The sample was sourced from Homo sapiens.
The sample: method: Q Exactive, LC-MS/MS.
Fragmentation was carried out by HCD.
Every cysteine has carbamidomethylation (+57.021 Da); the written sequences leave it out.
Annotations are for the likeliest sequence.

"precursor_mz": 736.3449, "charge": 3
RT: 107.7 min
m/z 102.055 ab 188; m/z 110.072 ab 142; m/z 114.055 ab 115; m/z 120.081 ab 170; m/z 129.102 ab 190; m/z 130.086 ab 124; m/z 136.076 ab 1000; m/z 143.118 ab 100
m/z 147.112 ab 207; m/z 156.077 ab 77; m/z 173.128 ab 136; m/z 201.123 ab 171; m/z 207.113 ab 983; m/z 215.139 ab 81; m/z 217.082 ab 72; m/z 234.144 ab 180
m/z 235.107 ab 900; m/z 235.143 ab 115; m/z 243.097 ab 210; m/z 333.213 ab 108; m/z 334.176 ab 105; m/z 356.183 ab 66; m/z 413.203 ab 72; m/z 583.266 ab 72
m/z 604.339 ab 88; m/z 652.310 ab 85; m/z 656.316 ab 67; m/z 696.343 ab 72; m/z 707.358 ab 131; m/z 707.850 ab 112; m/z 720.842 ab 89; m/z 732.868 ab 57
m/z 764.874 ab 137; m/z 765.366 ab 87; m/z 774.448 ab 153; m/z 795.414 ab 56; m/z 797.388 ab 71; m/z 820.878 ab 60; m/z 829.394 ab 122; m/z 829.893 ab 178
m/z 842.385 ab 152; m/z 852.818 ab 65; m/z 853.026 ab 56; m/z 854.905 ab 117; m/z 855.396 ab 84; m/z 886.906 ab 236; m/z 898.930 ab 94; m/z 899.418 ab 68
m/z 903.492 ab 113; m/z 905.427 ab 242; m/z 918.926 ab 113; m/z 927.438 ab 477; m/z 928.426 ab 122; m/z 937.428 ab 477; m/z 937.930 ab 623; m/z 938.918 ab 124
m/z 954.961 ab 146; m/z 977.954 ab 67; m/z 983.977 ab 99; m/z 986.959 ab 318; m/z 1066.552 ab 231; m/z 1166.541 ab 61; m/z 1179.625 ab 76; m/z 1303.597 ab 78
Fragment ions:
m/z 147.112: y1 +K
m/z 234.144: y2 +S
m/z 333.213: y3 +V
m/z 604.339: y5 +RD
m/z 774.448: y7 +GI
m/z 903.492: y8 +E
m/z 1066.552: y9 +Y
m/z 1179.625: y10 +I
m/z 707.358: y12++ +SM(+15.99)
m/z 764.874: y13++ +D
m/z 829.394: y14++ +E
m/z 886.906: y15++ +D
m/z 937.428: y16++ +T
m/z 986.959: y17++ +V
m/z 235.107: b2 +AY
m/z 334.176: b3 +V
m/z 129.102: y1-H2O
m/z 130.086: y1-NH3
m/z 732.868: y13-CH4SO++
m/z 797.388: y14-CH4SO++
m/z 820.878: y14-NH3++
m/z 854.905: y15-CH4SO++
m/z 905.427: y16-CH4SO++
m/z 928.426: y16-H2O++
m/z 954.961: y17-CH4SO++
m/z 977.954: y17-H2O++
m/z 207.113: a2
m/z 173.128: int(VT-CO)
m/z 201.123: int(VT)
m/z 217.082: int(TD)
m/z 102.055: imm(E)
m/z 136.076: imm(Y)
m/z 829.893: y14++ M+1
m/z 937.930: y16++ M+1
Ranking: {"AYVTDEDSM(+15.99)IYEGIRDVSK": "99%"}
Calculated mass: 2206.0100 Da
Error: +1.3 ppm
Share of listed intensity explained: 71%
Species: Homo sapiens
Residues whose order the peaks leave open: A1-Y2, S8-M9, G13-I14, R15-D16